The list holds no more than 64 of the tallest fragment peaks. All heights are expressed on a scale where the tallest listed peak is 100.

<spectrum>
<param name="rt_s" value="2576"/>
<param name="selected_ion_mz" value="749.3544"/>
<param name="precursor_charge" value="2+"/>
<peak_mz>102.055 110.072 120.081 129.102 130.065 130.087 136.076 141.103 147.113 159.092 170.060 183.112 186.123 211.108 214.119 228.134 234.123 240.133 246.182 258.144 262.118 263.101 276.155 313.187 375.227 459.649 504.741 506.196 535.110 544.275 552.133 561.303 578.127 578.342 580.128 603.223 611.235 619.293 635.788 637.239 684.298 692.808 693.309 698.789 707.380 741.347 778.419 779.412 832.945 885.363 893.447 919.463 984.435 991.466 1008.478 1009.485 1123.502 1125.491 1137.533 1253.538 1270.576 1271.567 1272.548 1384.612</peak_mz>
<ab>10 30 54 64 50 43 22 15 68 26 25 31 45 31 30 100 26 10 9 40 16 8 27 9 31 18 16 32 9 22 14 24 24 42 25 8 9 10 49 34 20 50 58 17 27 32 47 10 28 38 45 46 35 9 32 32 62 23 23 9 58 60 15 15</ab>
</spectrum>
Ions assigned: [(102.055, "immonium E"), (120.081, "immonium F"), (129.102, "y1-H2O"), (130.087, "y1-NH3"), (147.113, "y1"), (211.108, "b2-NH3"), (228.134, "b2"), (234.123, "int. NF-CO"), (258.144, "y2-NH3"), (262.118, "int. NF"), (263.101, "int. FD"), (504.741, "y8++"), (578.342, "y4"), (635.788, "y10++"), (684.298, "y11-NH3++"), (692.808, "y11++"), (693.309, "y11++ isotope"), (707.380, "y5"), (778.419, "y6"), (893.447, "y7"), (1008.478, "y8"), (1009.485, "y8 isotope"), (1123.502, "y9"), (1253.538, "y10-NH3"), (1270.576, "y10"), (1384.612, "y11")]
Matches: {"INFDDN[+0.9840]AEFRQK": "99%"}
Formula: C65H96N18O23 | Monoisotopic mass: 1496.6896 Da | Intensity explained: 52% | Bonds covered: 9 of 11 | Organism: Homo sapiens | Precursor neutral mass: 1496.694 Da

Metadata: This one is from Homo sapiens. The proteins underwent trypsin digestion. Method used for fragmentation: HCD.